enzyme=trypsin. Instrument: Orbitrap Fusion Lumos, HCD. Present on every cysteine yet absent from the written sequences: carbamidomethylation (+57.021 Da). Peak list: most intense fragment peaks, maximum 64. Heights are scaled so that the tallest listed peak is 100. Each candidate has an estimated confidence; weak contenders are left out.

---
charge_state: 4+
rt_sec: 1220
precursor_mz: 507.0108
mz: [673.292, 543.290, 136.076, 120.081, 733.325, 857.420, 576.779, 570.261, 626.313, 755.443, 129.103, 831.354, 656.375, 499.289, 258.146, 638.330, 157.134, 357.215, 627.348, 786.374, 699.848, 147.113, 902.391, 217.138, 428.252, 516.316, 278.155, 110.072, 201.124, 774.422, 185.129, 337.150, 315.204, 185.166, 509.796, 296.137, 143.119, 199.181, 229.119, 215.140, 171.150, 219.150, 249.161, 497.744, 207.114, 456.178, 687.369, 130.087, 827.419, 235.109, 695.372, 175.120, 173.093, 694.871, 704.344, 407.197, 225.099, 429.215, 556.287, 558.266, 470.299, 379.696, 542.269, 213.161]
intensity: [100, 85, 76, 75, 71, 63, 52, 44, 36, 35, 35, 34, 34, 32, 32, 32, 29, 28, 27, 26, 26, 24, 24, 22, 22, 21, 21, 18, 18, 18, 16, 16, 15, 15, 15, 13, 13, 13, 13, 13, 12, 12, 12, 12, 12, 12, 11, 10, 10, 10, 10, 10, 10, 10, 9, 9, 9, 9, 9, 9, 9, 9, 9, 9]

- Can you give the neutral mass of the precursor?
  2024.014 Da, found by subtracting 1.00728 from the m/z and multiplying the difference by 4.

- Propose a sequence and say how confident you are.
  #1 KVEAAQFVASHPGEVCPAK (confidence 99%)

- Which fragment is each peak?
  110.072  imm H
120.081  imm F
129.103  y1-H2O
130.087  y1-NH3
147.113  y1
201.124  y2-NH3
258.146  int(VAS)
296.137  int(ASH)
315.204  y3
357.215  b3
428.252  b4
429.215  y8 2+
497.744  y9 2+
499.289  b5
576.779  y11 2+
626.313  y12 2+
627.348  b6
699.848  y13 2+
774.422  b7
857.420  y8